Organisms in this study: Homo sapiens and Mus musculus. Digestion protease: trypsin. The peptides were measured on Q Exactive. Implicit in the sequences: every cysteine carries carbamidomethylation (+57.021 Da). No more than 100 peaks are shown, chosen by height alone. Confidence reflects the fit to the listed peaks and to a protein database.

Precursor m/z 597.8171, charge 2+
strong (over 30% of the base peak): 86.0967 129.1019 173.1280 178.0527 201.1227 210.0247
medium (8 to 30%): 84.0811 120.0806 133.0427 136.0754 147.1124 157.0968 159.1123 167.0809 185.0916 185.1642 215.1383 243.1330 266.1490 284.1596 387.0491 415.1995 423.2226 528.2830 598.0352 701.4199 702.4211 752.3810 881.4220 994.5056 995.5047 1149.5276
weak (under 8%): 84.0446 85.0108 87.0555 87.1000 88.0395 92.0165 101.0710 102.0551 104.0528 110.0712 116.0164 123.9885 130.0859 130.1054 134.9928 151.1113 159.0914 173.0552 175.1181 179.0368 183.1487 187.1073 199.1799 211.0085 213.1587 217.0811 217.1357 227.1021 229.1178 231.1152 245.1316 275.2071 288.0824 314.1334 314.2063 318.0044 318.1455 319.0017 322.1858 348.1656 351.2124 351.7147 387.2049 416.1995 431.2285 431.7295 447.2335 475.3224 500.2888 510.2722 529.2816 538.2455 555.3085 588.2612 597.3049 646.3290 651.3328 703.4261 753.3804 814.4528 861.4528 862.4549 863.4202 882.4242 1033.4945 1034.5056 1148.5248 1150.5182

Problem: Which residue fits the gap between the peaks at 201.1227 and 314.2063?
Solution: Observed 113.0836, residue mass 113.0841, matched to leucine or isoleucine (L/I).

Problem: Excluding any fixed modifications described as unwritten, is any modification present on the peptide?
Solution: Affirmative: deamidation on Q9.

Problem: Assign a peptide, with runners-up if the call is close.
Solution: SLLEELSFQ[Deamidated]K - 99%

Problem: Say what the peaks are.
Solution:
Imm-E-H2O: 84.0446
Imm-K-NH3: 84.0811
Imm-L/I: 86.0967
Imm-L/I M+1: 87.1000
Imm-E: 102.0551
Imm-F: 120.0806
y1-H2O: 129.1019
y1-NH3: 130.0859
y1-H2O M+1: 130.1054
y1: 147.1124
a2: 173.1280
b2: 201.1227
b3: 314.2063
y3: 423.2226
y6: 752.3810
y6 M+1: 753.3804
y7-H2O: 863.4202
y7: 881.4220
y7 M+1: 882.4242
y8: 994.5056
y8 M+1: 995.5047

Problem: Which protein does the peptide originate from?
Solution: Centriolin (CNTRL, Q7Z7A1, Homo sapiens), residues 1647 to 1656; number of other genes with the same peptide: 1.

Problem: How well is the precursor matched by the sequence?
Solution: Compared with the calculated m/z (597.8163), the error amounts to +1.4 ppm.

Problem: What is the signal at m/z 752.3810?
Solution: You are looking at y6 at m/z 752.3810, which corresponds to the last 6 residues (ELSFQK), charge 1+.